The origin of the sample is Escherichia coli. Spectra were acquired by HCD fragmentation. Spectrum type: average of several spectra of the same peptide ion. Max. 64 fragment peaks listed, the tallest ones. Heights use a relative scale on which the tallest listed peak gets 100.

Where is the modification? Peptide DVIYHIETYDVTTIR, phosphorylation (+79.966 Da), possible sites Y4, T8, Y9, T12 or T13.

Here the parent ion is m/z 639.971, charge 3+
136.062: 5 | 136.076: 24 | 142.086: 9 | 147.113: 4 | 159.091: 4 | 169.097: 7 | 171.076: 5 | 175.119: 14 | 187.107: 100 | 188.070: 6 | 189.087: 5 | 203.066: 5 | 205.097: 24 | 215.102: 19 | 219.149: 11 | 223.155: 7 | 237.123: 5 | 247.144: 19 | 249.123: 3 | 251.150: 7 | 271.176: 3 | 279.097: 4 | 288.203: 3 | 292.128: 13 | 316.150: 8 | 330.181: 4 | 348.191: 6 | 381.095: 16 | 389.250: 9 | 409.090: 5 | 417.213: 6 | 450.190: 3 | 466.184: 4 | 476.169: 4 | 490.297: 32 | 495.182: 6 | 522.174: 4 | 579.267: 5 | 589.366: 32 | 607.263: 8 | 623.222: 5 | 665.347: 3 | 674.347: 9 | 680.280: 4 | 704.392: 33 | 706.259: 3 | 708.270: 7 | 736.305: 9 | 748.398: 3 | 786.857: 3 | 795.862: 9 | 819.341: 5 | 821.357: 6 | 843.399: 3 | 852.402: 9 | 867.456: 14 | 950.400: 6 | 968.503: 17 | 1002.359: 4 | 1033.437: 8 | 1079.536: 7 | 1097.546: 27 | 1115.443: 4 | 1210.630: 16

The peptide is DVIY(+79.97)HIETYDVTTIR; the site is Y4. Localization to Y4 is in line with y8 at 968.503, y9 at 1097.546 and y10 at 1210.630; localization to T8 is not. Localization to Y4 is in line with y8 at 968.503, y9 at 1097.546 and y10 at 1210.630; localization to Y9 is not. The ion evidence from y4 at 490.297, y5 at 589.366 and y6 at 704.392 matches a modified Y4 and not a modification on T12.

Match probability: 0.99
Fragment matches: {"175.119": "y1", "288.203": "y2", "389.250": "y3", "490.297": "y4", "589.366": "y5", "704.392": "y6", "867.456": "y7", "968.503": "y8", "1097.546": "y9", "1210.630": "y10", "674.347": "y11^2", "795.862": "y12^2", "852.402": "y13^2", "215.102": "b2", "708.270": "b5", "821.357": "b6", "950.400": "b7", "271.176": "y2-NH3", "1079.536": "y9-H2O", "665.347": "y11-H2O^2", "786.857": "y12-H2O^2", "843.399": "y13-H2O^2", "1033.437": "b8-H2O", "187.107": "a2", "680.280": "a5", "223.155": "int HI-CO", "251.150": "int HI", "279.097": "int YD", "316.150": "int DVT", "381.095": "int Y(+79.97)H", "607.263": "int IY(+79.97)HI", "623.222": "int Y(+79.97)HIE", "136.076": "immonium Y"}